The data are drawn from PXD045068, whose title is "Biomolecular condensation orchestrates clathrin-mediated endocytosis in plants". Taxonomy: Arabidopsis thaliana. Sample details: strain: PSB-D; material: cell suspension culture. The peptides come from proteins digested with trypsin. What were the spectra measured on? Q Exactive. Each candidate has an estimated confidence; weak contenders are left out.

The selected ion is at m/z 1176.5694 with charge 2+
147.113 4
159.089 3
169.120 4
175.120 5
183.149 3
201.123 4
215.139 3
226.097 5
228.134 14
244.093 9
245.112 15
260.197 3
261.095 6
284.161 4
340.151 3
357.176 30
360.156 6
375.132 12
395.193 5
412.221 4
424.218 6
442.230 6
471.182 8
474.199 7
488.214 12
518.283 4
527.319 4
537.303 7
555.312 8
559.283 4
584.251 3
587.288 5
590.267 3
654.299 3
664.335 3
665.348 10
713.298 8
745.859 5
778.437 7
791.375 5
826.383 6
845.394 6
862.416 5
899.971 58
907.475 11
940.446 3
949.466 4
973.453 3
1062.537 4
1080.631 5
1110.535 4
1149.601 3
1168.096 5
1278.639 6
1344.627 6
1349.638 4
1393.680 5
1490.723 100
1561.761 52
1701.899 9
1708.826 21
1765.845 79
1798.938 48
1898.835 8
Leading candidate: LNEMVGFAPDEEIELFEEIK
Confidence: 99%
Mods: none | Elemental formula: C106H162N22O36S | Monoisotopic mass: 2351.1243 Da | Precursor error: -0.0 ppm | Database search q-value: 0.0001 | Neutral mass: 2351.124 Da
Identified fragments: 147.113 (y1); 228.134 (b2); 244.093 (internal NE); 260.197 (y2); 340.151 (b3-NH3); 357.176 (b3); 360.156 (internal EMV); 375.132 (internal NEM); 474.199 (internal NEMV); 488.214 (b4); 518.283 (y4); 587.288 (b5); 665.348 (y5); 713.298 (internal PDEEIE); 745.859 (y12++); 778.437 (y6); 791.375 (b7); 845.394 (b8-NH3); 862.416 (b8); 907.475 (y7); 1149.601 (y9); 1278.639 (y10); 1393.680 (y11); 1490.723 (y12); 1561.761 (y13); 1708.826 (y14); 1765.845 (y15)